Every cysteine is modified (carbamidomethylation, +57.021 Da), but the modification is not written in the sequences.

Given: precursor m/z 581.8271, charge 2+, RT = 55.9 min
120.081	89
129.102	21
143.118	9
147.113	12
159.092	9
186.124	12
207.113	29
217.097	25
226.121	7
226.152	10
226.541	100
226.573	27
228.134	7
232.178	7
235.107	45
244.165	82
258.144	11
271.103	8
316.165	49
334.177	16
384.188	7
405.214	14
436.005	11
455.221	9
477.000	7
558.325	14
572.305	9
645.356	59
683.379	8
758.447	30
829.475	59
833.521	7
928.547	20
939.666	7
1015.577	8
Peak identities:
| m/z | ion |
|---|---|
| 120.081 | immonium F |
| 129.102 | y1-H2O |
| 147.113 | y1 |
| 207.113 | a2 |
| 217.097 | b2-H2O |
| 235.107 | b2 |
| 244.165 | y2 |
| 258.144 | int SVA |
| 316.165 | b3-H2O |
| 334.177 | b3 |
| 405.214 | b4 |
| 558.325 | y6 |
| 645.356 | y7 |
| 758.447 | y8 |
| 829.475 | y9 |
| 928.547 | y10 |
| 1015.577 | y11 |
Best match: FSVAISGGSLPK
Confidence: 0.99
Monoisotopic mass: 1161.6394 Da; Mass error: +0.2 ppm; Intensity explained: 69%; Bonds covered: 8 of 11; Observed mass: 1161.640 Da; Order not fixed by the main ion series: G7-L10

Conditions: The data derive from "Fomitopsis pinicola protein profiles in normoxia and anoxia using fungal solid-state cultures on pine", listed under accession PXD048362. The sample is from Fomitopsis pinicola. The protease used was trypsin. The experiment used Orbitrap Exploris 480 as its mass spectrometer.